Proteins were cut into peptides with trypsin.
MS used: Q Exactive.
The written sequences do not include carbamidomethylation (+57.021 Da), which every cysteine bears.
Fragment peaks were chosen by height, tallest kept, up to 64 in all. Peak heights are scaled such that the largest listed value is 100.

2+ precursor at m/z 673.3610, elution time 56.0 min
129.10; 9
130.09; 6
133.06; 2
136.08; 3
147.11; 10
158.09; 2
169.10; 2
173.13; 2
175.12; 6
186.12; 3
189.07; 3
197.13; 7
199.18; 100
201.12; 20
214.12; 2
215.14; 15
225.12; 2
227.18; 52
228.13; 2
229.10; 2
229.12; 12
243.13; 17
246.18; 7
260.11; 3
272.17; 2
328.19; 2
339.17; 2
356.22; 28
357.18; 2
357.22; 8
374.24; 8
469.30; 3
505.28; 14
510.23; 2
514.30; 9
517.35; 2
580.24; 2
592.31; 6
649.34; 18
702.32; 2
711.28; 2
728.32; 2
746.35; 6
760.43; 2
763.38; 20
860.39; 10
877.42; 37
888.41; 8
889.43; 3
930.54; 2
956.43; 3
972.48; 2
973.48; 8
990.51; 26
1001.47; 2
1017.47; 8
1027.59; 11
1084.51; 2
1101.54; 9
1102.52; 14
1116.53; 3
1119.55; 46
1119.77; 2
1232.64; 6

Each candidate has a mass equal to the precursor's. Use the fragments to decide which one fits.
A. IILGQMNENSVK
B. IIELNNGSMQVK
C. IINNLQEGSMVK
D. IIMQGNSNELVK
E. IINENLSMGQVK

IIELNNGSMQVK (B).

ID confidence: confident
Annotated peaks: 199.18 a2, 227.18 b2, 1119.55 y10, 877.42 y8, 356.22 b3, 990.51 y9, 763.38 y7, 649.34 y6, 243.13 internal-IE, 215.14 internal-IE-CO, 1102.52 y10-NH3, 505.28 y4, 147.11 y1, 860.39 y8-NH3, 129.10 y1-H2O, 1101.54 y10-H2O, 374.24 y3, 357.22 y3-NH3, 973.48 y9-NH3, 246.18 y2, 1232.64 y11, 130.09 y1-NH3, 592.31 y5, 746.35 y7-NH3, 469.30 b4, 260.11 internal-MQ, 357.18 internal-ELN, 228.13 internal-LN, 339.17 internal-ELN-H2O, 972.48 b9, 225.12 internal-IE-H2O
Apparently also in the isolation window: DIVESVNYSYR [z=2] - 175.12 y1, 229.12 b2, 328.19 b3, 702.32 y5, 1017.47 y8, 1116.53 y9